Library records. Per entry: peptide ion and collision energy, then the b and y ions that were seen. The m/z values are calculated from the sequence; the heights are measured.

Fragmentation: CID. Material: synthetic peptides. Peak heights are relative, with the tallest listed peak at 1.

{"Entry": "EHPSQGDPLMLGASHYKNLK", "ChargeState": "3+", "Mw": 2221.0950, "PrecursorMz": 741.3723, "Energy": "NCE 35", "masses": [267.109,509.277,565.819,631.795,665.398,687.882,822.432,886.462,889.489,929.978,961.437,978.504,1017.548,1038.502,1471.809], "heights": [0.040,0.010,0.010,0.010,0.010,0.020,0.110,0.020,0.010,0.040,0.010,1.000,0.020,0.030,0.020], "assignment": ["b2","y9(2+)","y10(2+)","b12(2+)","y5","y12(2+)","y15(2+)","y16(2+)","y7","y17(2+)","b9","y18(2+)","y9","b19(2+)","y13"]}

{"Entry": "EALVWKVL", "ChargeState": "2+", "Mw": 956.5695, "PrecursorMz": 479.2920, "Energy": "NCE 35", "masses": [201.087,231.170,314.171,322.710,359.265,364.211,379.252,413.239,413.745,414.771,545.345,599.319,644.413,727.414,757.497,826.482,828.534], "heights": [0.090,0.090,0.140,0.030,0.850,0.080,0.050,0.490,0.240,0.030,1.000,0.070,0.270,0.060,0.110,0.270,0.020], "assignment": ["b2","y2","b3","y5(2+)","y3","b6(2+)","y6(2+)","b4","b7(2+)","y7(2+)","y4","b5","y5","b6","y6","b7","y7"]}

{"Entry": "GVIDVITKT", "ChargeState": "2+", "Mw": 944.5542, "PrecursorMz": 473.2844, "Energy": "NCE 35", "masses": [157.097,248.160,270.181,349.208,385.208,395.239,413.755,444.774,462.292,484.277,597.361,676.388,698.408,789.472,826.503], "heights": [0.030,0.030,0.040,0.020,0.030,0.060,1.000,0.070,0.040,0.150,0.110,0.090,0.140,0.050,0.650], "assignment": ["b2","y2","b3","y3","b4","y7(2+)","b8(2+)","y8(2+)","y4","b5","b6","y6","b7","y7","b8"]}

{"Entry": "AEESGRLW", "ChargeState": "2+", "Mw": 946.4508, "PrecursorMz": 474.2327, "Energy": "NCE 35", "masses": [201.087,205.097,318.181,330.130,372.188,374.193,417.162,438.714,531.304,618.336,630.284,743.368,747.378], "heights": [0.580,0.440,0.160,0.190,0.040,0.180,0.150,0.070,0.280,0.510,0.120,0.420,1.000], "assignment": ["b2","y1","y2","b3","b7(2+)","y6(2+)","b4","y7(2+)","y4","y5","b6","b7","y6"]}

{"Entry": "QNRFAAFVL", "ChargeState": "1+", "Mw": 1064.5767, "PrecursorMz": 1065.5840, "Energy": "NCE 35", "masses": [399.210,520.313,546.278,617.315,688.353,823.482,835.421,934.489,937.525], "heights": [0.100,0.030,0.110,0.060,0.080,0.260,0.300,1.000,0.130], "assignment": ["b3","y5","b4","b5","b6","y7","b7","b8","y8"]}

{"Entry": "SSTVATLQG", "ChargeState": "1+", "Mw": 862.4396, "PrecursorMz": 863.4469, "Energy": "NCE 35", "masses": [317.182,418.230,446.225,489.267,547.272,588.335,660.356,689.383,788.415], "heights": [0.011,0.034,0.046,0.069,0.115,0.092,0.529,0.046,1.000], "assignment": ["y3","y4","b5","y5","b6","y6","b7","y7","b8"]}

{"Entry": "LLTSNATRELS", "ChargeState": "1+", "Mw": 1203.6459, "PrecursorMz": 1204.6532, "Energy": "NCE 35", "masses": [504.278,600.335,605.325,676.362,701.383,790.405,857.484,877.437,978.485,986.527,1091.569,1099.611], "heights": [0.050,0.040,0.050,0.100,0.060,0.070,0.440,0.120,0.120,0.880,0.020,1.000], "assignment": ["y4","b6","y5","y6","b7","y7","b8","y8","y9","b9","y10","b10"]}

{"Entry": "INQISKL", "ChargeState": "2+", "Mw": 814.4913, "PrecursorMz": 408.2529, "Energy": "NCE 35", "masses": [132.102,228.134,260.197,294.689,342.706,347.229,351.711,356.193,460.313,469.277,556.309,588.372,684.404,702.414], "heights": [0.229,0.458,0.188,0.104,0.375,0.542,0.167,0.438,0.604,0.312,0.188,1.000,0.562,0.396], "assignment": ["y1","b2","y2","y5(2+)","b6(2+)","y3","y6(2+)","b3","y4","b4","b5","y5","b6","y6"]}

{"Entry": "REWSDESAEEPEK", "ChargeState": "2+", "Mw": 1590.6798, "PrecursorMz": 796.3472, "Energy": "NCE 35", "masses": [276.155,286.151,351.669,373.208,472.230,481.204,502.251,559.262,560.736,610.247,631.293,674.289,702.330,718.297,723.294,789.362,803.332,890.364,918.405,961.401,1090.444,1219.486,1306.543,1435.586,1445.582], "heights": [0.020,0.030,0.010,0.470,0.020,0.010,0.130,0.030,0.010,0.020,0.060,0.510,0.050,0.020,0.030,0.150,0.030,0.060,0.320,0.110,0.550,1.000,0.030,0.040,0.120], "assignment": ["y2","b2","y6(2+)","y3","b3","b8(2+)","y4","b4","y10(2+)","b10(2+)","y5","b5","y6","y12(2+)","b12(2+)","y7","b6","b7","y8","b8","b9","b10","y11","y12","b12"]}

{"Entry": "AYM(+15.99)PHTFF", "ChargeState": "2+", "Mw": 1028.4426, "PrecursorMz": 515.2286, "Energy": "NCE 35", "masses": [166.086,235.108,313.155,359.155,382.143,398.178,414.202,432.689,479.196,551.261,616.255,648.314,717.302,795.349,864.371], "heights": [0.100,0.260,0.070,0.010,0.340,0.220,0.040,0.180,0.140,0.110,0.060,1.000,0.080,0.780,0.290], "assignment": ["y1","b2","y2","b6(2+)","b3","y6(2+)","y3","b7(2+)","b4","y4","b5","y5","b6","y6","b7"]}

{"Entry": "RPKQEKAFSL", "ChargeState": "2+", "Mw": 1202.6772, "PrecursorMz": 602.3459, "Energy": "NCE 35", "masses": [219.134,254.161,283.171,320.182,347.692,366.202,382.256,384.230,411.721,419.748,437.239,475.769,493.283,510.315,524.295,536.799,565.334,639.357,694.377,767.452,838.489,950.531,985.558,1047.583], "heights": [0.069,0.155,0.017,0.017,0.103,0.138,0.103,0.121,0.052,0.069,0.052,0.069,1.000,0.034,0.172,0.965,0.052,0.086,0.034,0.259,0.207,0.034,0.103,0.017], "assignment": ["y2","b2","y5(2+)","b5(2+)","y6(2+)","y3","b3","b6(2+)","y7(2+)","b7(2+)","y4","y8(2+)","b8(2+)","b4","y9(2+)","b9(2+)","y5","b5","y6","b6","b7","y8","b8","y9"]}

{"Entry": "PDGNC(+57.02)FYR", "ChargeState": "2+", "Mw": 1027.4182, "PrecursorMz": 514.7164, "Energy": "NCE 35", "masses": [175.119,213.087,270.108,338.182,384.151,466.190,485.251,544.182,645.281,691.250,759.324,816.346,854.314,931.373], "heights": [0.090,0.210,0.050,0.200,0.140,0.020,0.250,0.030,0.360,0.040,0.110,1.000,0.050,0.610], "assignment": ["y1","b2","b3","y2","b4","y7(2+)","y3","b5","y4","b6","y5","y6","b7","y7"]}

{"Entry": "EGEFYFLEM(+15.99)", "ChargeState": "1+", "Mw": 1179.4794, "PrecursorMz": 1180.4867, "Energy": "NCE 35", "masses": [408.180,463.182,555.248,626.246,718.312,773.314,865.380,886.398,994.423,1015.441,1051.444], "heights": [0.070,0.010,0.370,0.100,0.220,0.330,0.170,0.710,0.020,1.000,0.020], "assignment": ["y3","b4","y4","b5","y5","b6","y6","b7","y7","b8","y8"]}

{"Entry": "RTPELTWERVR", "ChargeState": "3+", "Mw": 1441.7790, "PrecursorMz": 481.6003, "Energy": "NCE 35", "masses": [175.119,215.648,242.629,258.156,274.187,280.169,299.171,349.695,355.209,373.209,423.733,430.288,442.735,484.251,507.256,544.796,559.331,585.307,593.322,597.336,634.841,643.846,698.383,745.410,846.458,884.462,1013.505], "heights": [0.677,0.709,0.032,0.129,0.226,0.065,0.065,0.097,0.065,0.323,0.387,0.290,0.097,0.129,0.065,0.065,0.161,1.000,0.807,0.645,0.484,0.807,0.387,0.129,0.032,0.065,0.129], "assignment": ["y1","y3(2+)","b4(2+)","b2","y2","y4(2+)","b5(2+)","b6(2+)","b3","y5(2+)","y6(2+)","y3","b7(2+)","b4","b8(2+)","y8(2+)","y4","b9(2+)","y9(2+)","b5","b10(2+)","y10(2+)","b6","y5","y6","b7","b8"]}